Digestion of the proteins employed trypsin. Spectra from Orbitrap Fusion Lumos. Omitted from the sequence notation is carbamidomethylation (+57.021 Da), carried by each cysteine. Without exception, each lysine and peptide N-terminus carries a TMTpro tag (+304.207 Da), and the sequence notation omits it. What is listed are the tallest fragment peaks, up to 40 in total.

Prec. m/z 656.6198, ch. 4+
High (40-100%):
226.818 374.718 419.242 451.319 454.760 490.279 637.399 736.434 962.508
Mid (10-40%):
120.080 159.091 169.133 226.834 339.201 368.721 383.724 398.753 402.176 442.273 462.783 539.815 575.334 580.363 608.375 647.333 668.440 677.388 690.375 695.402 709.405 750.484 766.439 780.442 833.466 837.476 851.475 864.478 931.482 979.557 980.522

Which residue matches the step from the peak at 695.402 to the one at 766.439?
Difference 71.037, in line with alanine (A) (residue mass 71.037).

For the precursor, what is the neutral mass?
2622.450 Da = 4 × (m/z − 1.00728).

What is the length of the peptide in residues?
Peptide length = 22 residues.

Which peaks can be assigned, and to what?
120.080 is imm. F, 451.319 is y1, 580.363 is y2, 608.375 is b3, 677.388 is b4-H2O, 695.402 is b4, 709.405 is y3, 766.439 is b5, 780.442 is y4, 833.466 is y5-H2O, 837.476 is b6, 851.475 is y5, 962.508 is y6-H2O, 979.557 is b8, 980.522 is y6

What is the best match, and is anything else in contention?
#1 FGVSAAAAVAVAAGPVEAAEEK: very high, 99%

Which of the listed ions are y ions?
y1, y2, y3, y4, y5 and y6.

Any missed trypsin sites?
Zero.

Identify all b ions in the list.
b3, b4, b5, b6 and b8.

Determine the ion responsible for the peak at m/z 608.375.
You are looking at b3 at m/z 608.375, which corresponds to the first 3 residues (FGV), charge 1+.